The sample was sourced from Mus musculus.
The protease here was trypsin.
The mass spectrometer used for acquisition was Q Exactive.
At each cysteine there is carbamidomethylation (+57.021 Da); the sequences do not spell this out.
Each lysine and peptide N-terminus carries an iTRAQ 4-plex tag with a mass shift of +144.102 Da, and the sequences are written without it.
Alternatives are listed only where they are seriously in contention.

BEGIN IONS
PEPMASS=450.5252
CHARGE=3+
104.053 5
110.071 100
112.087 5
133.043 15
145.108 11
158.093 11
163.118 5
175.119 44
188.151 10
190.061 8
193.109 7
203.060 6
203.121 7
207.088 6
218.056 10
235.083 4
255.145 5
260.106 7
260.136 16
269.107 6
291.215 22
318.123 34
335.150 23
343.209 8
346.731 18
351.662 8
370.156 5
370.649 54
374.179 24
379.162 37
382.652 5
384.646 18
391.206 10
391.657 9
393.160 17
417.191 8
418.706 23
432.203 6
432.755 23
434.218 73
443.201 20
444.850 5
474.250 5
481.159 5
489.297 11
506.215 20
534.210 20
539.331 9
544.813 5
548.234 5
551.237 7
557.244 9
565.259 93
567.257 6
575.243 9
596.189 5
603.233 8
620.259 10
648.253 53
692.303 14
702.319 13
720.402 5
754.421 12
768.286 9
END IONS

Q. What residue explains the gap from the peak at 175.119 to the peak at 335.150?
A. Delta = 160.031; match: cysteine (C) with carbamidomethylation (residue mass 160.031).

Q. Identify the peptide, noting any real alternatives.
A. DGGCNHMVCR
Chance of being right: 99%

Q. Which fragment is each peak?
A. 175.12 (y1) | 335.15 (y2) | 434.22 (y3) | 565.26 (y4) | 702.32 (y5) | 351.66 (y5^2) | 260.14 (b1) | 374.18 (b3) | 534.21 (b4) | 648.25 (b5) | 393.16 (b6^2) | 158.09 (y1-NH3) | 318.12 (y2-NH3) | 417.19 (y3-NH3) | 548.23 (y4-NH3) | 768.29 (b6-NH3) | 384.65 (b6-NH3^2) | 506.22 (a4) | 620.26 (a5) | 444.85 (prec-NH3^3) | 260.11 (VC internal) | 269.11 (HM internal) | 104.05 (M immonium) | 110.07 (H immonium) | 112.09 (R-NH3 immonium) | 133.04 (C(cam) immonium) | 145.11 (tag ion)

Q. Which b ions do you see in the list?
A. b1, b3, b4, b5 and b6.